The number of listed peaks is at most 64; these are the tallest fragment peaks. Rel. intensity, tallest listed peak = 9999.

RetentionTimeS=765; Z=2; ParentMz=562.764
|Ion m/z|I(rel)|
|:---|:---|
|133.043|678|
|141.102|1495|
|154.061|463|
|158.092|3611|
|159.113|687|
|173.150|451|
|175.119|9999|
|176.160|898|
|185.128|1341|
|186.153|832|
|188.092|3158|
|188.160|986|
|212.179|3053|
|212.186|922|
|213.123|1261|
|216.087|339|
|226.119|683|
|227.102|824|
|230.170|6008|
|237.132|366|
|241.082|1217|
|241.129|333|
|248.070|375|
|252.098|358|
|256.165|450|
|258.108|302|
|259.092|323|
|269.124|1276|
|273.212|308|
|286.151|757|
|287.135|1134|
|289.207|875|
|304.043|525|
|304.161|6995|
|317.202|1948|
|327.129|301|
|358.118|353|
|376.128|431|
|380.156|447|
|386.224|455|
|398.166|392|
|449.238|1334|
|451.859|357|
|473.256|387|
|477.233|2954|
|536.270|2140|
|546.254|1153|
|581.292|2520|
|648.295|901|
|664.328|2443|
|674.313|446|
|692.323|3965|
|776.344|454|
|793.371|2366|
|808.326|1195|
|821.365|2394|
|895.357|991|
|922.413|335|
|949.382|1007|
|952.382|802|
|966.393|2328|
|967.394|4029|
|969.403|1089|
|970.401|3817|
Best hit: [TMT6plex]-SC[Carbamidomethyl]SQEER, 95%
PTMs: a TMT 6/10/11-plex tag on the N-terminus and carbamidomethylation on C2 | Elemental formula: C40[13C]4H74N13[15N]O18S | Calculated monoisotopic mass: 1123.5131 Da | Share of listed intensity explained: 58% | Bonds covered: 5 of 6 | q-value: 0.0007 | Order not fixed by the main ion series: S3-Q4
Explained peaks: 175.119: y1, 304.161: y2, 648.295: y5, 808.326: y6, 317.202: b1, 477.233: b2, 692.323: b4, 821.365: b5, 158.092: y1-NH3, 286.151: y2-H2O, 287.135: y2-NH3, 546.254: b3-H2O, 674.313: b4-H2O, 289.207: a1, 449.238: a2, 536.270: a3, 664.328: a4, 793.371: a5, 241.082: int EE-H2O, 248.070: int C[Carbamidomethyl]S, 258.108: int QE, 259.092: int EE, 358.118: int C[Carbamidomethyl]SQ-H2O, 376.128: int C[Carbamidomethyl]SQ, 133.043: Imm-C(cam), 230.170: cleaved tag

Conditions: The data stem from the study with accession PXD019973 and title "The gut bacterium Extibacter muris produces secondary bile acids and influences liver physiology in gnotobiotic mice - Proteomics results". Derived from Mus musculus. Experimental condition: material: liver. Protein digestion was performed with trypsin. What were the spectra measured on? Q Exactive HF.